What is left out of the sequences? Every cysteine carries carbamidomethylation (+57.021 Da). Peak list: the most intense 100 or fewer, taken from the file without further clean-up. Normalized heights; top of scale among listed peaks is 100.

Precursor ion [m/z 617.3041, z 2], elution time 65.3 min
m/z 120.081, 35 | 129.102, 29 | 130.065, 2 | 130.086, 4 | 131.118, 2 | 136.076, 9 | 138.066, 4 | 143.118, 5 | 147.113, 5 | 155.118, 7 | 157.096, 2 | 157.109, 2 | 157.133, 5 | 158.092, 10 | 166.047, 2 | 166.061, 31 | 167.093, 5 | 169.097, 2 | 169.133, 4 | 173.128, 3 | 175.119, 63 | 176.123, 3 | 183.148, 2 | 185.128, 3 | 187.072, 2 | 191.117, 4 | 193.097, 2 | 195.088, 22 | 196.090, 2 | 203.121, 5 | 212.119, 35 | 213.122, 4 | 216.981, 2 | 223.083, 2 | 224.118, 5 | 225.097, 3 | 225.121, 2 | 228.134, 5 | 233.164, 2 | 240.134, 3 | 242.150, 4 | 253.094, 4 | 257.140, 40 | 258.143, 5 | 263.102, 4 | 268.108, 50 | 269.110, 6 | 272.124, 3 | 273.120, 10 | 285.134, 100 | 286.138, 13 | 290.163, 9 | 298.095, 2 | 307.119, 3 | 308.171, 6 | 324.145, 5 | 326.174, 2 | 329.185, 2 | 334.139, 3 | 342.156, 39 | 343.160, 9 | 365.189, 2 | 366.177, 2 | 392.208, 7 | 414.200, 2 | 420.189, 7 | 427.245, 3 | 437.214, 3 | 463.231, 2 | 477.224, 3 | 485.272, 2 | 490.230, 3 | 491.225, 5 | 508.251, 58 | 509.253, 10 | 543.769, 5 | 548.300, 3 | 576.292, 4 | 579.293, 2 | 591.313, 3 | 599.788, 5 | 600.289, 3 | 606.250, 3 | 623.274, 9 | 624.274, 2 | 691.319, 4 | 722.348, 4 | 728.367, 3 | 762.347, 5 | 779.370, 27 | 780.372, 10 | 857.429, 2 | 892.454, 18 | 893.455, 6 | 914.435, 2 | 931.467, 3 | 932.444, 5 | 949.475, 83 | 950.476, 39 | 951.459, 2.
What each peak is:
m/z 175.119: y1 +R
m/z 437.214: y3 +FD
m/z 508.251: y4 +A
m/z 623.274: y5 +D
m/z 722.348: y6 +V
m/z 779.370: y7 +G
m/z 892.454: y8 +L
m/z 949.475: y9 +G
m/z 543.769: y10++ +H
m/z 285.134: b2 +FH
m/z 342.156: b3 +G
m/z 157.109: y1-H2O
m/z 158.092: y1-NH3
m/z 273.120: y2-NH3
m/z 420.189: y3-NH3
m/z 491.225: y4-NH3
m/z 606.250: y5-NH3
m/z 762.347: y7-NH3
m/z 931.467: y9-H2O
m/z 932.444: y9-NH3
m/z 324.145: b3-H2O
m/z 257.140: a2
m/z 129.102: internal GV-CO
m/z 157.096: internal GV
m/z 167.093: internal HG-CO
m/z 187.072: internal DA
m/z 195.088: internal HG
m/z 228.134: internal GLG
m/z 263.102: internal FD
m/z 272.124: internal GVD
m/z 286.138: internal VDA
m/z 308.171: internal HGL
m/z 334.139: internal DAF
m/z 343.160: internal GVDA
m/z 120.081: immonium F
m/z 176.123: y1 isotope
m/z 196.090: internal HG isotope
m/z 258.143: a2 isotope
m/z 509.253: y4 isotope
m/z 624.274: y5 isotope
m/z 780.372: y7 isotope
m/z 893.455: y8 isotope
m/z 950.476: y9 isotope
Peptide candidates:
1. FHGLGVDAFDR (prob. 0.99)
Molecular formula: C56H80N16O16
Theoretical neutral mass: 1232.5938 Da
Error: -0.1 ppm
Intensity explained: 70%
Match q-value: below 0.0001
Protein match: UDP-4-amino-4-deoxy-L-arabinose--oxoglutarate aminotransferase (arnB, B4ETL5)

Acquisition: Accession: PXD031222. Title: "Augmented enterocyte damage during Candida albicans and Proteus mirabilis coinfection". Organisms in this study: Candida albicans and Proteus mirabilis HI4320. Recorded for this sample: strain: HI4320; medium: KBM cell culture medium; treatment: none (unconditioned medium); time: 5 h. Protease for the digest: trypsin. Spectrometer: Q Exactive HF.